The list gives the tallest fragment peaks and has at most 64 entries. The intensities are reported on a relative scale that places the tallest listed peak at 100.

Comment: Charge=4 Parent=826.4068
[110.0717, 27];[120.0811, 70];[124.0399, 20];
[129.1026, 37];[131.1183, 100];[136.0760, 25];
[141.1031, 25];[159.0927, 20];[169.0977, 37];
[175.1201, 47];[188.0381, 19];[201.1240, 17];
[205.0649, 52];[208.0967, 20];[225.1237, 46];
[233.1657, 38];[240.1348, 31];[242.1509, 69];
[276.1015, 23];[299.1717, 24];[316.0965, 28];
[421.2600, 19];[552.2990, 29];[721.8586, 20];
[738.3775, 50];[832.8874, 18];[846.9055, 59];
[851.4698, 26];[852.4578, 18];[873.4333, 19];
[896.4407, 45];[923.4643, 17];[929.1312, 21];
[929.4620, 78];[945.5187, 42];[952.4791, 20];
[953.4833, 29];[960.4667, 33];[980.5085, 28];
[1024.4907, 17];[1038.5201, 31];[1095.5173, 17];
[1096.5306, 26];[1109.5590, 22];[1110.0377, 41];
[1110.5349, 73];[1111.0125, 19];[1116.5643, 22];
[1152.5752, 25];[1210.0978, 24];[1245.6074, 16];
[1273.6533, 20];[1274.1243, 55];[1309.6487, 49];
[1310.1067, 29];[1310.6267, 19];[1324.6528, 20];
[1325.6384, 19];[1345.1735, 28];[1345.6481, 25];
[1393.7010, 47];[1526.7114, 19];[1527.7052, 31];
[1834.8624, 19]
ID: LQGM[+15.9949]APAAGADLDKIGLHSDSQ[+0.9840]EELWMFVR 0.80; else LQGMAP[+15.9949]AAGADLDKIGLHSDSQ[+0.9840]EELWMFVR 0.05; else none of these 0.15
Protein's organism: Homo sapiens
Matched peaks (best match):
110.0717 → immonium H
120.0811 → immonium F
141.1031 → int. AP-CO
159.0927 → immonium W
169.0977 → int. AP
175.1201 → y1
205.0649 → int. GM[+15.9949]
225.1237 → b2-NH3
240.1348 → int. APA
242.1509 → b2
276.1015 → int. GM[+15.9949]A
299.1717 → b3
421.2600 → y3
552.2990 → y4
738.3775 → y5
832.8874 → y13(2+)
851.4698 → y6
873.4333 → y23(3+)
923.4643 → b19-NH3(2+)
929.4620 → y25(3+)
980.5085 → y7
1024.4907 → b21-NH3(2+)
1038.5201 → y17(2+)
1095.5173 → b12-NH3
1109.5590 → y8
1152.5752 → y19(2+)
1210.0978 → y20(2+)
1245.6074 → y21(2+)
1274.1243 → y22(2+)
1309.6487 → y23(2+)
1325.6384 → y10
1345.1735 → y24(2+)
1393.7010 → y25(2+)
1527.7052 → y12
1834.8624 → y15

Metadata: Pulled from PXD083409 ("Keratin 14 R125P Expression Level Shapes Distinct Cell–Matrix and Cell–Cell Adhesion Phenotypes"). The sample material stems from Homo sapiens. Sample details: material: integrin adhesion complexes from keratinocytes; time: 72 h culture; extract: DTBP-crosslinked integrin adhesion complex isolation, in-gel trypsin digestion. Peptides were produced with trypsin as the protease. Data were collected on Q Exactive HF.